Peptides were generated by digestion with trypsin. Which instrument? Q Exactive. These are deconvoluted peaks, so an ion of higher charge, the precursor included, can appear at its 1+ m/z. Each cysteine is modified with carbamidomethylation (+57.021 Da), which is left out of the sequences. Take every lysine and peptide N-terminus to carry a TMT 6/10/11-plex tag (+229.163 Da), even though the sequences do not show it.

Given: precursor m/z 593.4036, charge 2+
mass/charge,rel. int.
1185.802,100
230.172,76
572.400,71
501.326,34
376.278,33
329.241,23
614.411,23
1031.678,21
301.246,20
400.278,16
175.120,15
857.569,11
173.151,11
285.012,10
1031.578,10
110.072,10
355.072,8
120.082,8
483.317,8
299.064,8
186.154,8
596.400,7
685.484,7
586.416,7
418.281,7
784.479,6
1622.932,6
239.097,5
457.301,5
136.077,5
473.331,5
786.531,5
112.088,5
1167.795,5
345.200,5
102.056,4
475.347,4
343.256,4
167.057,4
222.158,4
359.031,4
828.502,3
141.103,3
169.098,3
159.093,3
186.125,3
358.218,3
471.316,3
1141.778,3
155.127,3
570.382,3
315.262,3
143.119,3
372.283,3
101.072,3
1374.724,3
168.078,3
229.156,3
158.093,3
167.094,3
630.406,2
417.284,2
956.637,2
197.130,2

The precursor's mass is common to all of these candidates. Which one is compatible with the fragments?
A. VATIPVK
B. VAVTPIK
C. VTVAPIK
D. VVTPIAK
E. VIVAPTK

A, namely VATIPVK. Match counts for b and y ions: 10 for A, 6 for B, 4 for C, 3 for D and 3 for E.

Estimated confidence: very high
Fragment matches:
m/z 1185.802: prec+
m/z 230.172: intact tag
m/z 572.400: y3+
m/z 501.326: b3+
m/z 376.278: y1+
m/z 329.241: b1+
m/z 614.411: b4+
m/z 301.246: a1+
m/z 400.278: b2+
m/z 857.569: y6+
m/z 483.317: b3-H2O+
m/z 596.400: b4-H2O+
m/z 685.484: y4+
m/z 586.416: a4+
m/z 473.331: a3+
m/z 786.531: y5+
m/z 475.347: y2+
m/z 372.283: a2+